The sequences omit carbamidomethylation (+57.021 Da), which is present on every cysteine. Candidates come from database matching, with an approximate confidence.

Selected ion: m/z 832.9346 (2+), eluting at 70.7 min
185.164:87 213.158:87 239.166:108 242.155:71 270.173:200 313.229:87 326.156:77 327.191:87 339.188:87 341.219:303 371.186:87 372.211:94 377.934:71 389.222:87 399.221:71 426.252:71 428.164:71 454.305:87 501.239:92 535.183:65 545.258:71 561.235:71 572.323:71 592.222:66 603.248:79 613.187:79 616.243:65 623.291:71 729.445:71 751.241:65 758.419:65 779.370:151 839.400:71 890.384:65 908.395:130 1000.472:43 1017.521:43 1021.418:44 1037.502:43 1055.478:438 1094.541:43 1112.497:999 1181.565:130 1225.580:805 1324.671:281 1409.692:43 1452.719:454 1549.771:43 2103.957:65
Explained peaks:
779.370  y6
1055.478  y8 +FE
1112.497  y9 +G
1225.580  y10 +L
1324.671  y11 +V
1452.719  y13 +GA
213.158  b2 +VI
341.219  b4 +GA
185.164  a2
Plausible peptides:
#1 VIGAVLGFECTELTR 90%
Elemental formula: C73H121N19O23S; Calculated monoisotopic mass: 1663.8603 Da; Error: -3.4 ppm; Explained intensity: 54%; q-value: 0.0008; Measured neutral mass: 1663.855 Da; Residues the ladder does not order: V1-I2, G3-A4, F8-E9, C10-R15

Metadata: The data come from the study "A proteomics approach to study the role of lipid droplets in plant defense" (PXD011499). Species sampled: Arabidopsis thaliana. The study asks whether lipid droplets take part in plant immunity. Lipid droplets were isolated from Arabidopsis leaves infected with Pseudomonas syringae pv. tomato DC3000 avrRpm1 (24 h and 72 h) and from senescent leaves, and their proteomes were analysed. Only one run is deposited. The sample: material: leaf lipid droplets. Enzymatic digestion was performed using trypsin. Instrument: TripleTOF 5600.